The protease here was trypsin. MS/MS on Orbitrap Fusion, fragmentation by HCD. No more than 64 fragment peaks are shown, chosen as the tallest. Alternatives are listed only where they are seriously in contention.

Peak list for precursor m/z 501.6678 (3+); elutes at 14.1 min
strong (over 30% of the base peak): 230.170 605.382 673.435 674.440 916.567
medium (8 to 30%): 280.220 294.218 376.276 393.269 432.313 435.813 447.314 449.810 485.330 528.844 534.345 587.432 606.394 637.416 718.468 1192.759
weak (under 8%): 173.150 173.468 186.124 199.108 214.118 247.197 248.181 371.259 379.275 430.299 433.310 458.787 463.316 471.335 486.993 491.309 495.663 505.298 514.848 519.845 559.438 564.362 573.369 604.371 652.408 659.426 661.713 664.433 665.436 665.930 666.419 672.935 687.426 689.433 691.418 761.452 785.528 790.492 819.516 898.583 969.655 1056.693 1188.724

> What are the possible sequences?
[TMT6plex]-K[TMT6plex]PTIASAK[TMT6plex]
Reliability: near certain, 99%
Competing matches: none found

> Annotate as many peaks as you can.
376.28 [y1]; 447.31 [y2]; 534.35 [y3]; 605.38 [y4]; 718.47 [y5]; 819.52 [y6]; 916.57 [y7]; 458.79 [y7^2]; 587.43 [b1]; 294.22 [b1^2]; 785.53 [b3]; 393.27 [b3^2]; 449.81 [b4^2]; 969.66 [b5]; 485.33 [b5^2]; 1056.69 [b6]; 528.84 [b6^2]; 564.36 [b7^2]; 519.85 [b6-18^2]; 559.44 [a1]; 495.66 [precursor-18^3]; 199.11 [int(PT)]; 230.17 [tag ion]

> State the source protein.
Uncharacterized protein (CHLRE_09g392867v5, A0A2K3DCH9), residues 3203 to 3210; number of other genes with the same peptide: 1.

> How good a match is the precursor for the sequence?
With a calculated m/z of 501.6673, the error comes to +1.0 ppm.

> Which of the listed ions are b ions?
b1, b3, b4, b5, b6 and b7.